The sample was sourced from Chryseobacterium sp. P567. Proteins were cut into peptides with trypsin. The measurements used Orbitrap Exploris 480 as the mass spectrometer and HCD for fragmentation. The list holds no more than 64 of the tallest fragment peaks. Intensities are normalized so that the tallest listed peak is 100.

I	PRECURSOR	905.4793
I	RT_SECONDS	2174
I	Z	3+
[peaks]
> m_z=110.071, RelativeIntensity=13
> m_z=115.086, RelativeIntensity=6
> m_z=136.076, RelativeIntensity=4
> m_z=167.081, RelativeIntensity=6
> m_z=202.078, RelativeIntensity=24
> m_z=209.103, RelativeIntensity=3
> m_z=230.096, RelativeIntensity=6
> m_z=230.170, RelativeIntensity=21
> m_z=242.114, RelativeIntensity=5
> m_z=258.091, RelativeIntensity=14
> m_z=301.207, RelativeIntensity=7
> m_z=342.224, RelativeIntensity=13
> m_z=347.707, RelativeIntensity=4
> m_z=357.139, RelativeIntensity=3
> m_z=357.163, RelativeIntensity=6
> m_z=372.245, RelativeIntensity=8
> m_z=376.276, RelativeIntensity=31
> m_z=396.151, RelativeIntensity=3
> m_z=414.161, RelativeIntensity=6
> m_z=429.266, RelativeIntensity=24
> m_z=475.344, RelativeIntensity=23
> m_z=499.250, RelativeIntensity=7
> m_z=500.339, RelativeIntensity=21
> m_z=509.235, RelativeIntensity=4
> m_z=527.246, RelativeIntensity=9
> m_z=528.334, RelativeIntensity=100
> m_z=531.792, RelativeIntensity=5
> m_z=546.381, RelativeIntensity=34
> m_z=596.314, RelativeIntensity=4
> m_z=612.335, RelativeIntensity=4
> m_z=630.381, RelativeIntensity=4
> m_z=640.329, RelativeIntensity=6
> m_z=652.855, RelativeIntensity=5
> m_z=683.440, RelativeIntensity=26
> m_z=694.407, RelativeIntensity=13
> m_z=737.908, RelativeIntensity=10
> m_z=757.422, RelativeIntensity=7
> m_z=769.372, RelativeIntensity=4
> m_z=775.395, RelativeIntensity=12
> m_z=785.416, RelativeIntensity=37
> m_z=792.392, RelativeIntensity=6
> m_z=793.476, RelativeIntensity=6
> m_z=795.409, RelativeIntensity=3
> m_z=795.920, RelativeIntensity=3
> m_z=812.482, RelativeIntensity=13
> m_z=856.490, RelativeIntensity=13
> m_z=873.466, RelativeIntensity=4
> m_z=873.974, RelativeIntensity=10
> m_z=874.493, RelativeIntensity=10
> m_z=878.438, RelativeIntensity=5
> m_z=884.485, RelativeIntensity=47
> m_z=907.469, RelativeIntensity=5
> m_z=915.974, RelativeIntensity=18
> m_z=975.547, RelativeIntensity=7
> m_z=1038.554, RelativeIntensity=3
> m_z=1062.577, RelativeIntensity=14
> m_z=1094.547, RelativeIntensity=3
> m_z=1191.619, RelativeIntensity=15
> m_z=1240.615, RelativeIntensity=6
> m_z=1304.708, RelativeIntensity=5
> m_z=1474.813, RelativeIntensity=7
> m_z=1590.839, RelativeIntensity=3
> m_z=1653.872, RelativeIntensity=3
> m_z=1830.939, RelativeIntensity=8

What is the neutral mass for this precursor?
2713.416 Da, obtained as 3 × (m/z − 1.00728).

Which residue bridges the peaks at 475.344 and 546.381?
The residue mass of alanine (A) is 71.037, which matches the gap of 71.037.

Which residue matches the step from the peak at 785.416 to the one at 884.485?
The observed gap, 99.069, agrees with the residue mass of valine (V), 99.068.

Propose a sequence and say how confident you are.
(tmt)-AAGVPC(cam)VPGSDGLIESYEHAVK(tmt)
Assignment confidence: 0.99

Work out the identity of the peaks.
- y1, 376.276
- y2, 475.344
- y3, 546.381
- y4, 683.440
- y4^2, 342.224
- y5, 812.482
- y6, 975.547
- y7, 1062.577
- y7^2, 531.792
- y8, 1191.619
- y8^2, 596.314
- y9, 1304.708
- y9^2, 652.855
- y11, 1474.813
- y11^2, 737.908
- y15, 1830.939
- y15^2, 915.974
- b1, 301.207
- b2, 372.245
- b3, 429.266
- b4, 528.334
- b6, 785.416
- b7, 884.485
- b9, 1038.554
- b11, 1240.615
- y15-NH3^2, 907.469
- a4, 500.339
- a6, 757.422
- a7, 856.490
- internal HA, 209.103
- internal PC(cam)-CO, 230.096
- internal PGS, 242.114
- internal PC(cam), 258.091
- internal PGSD, 357.139
- internal PGSDG, 414.161
- internal PGSDGL, 527.246
- immonium H, 110.071
- immonium Y, 136.076
- tag ion, 230.170

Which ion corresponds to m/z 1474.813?
The ion y11 accounts for m/z 1474.813: the last 11 residues (GLIESYEHAVK), charge 1+.

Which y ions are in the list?
y1, y2, y3, y4, y5, y6, y7, y8, y9, y11 and y15.

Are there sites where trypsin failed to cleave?
No, none.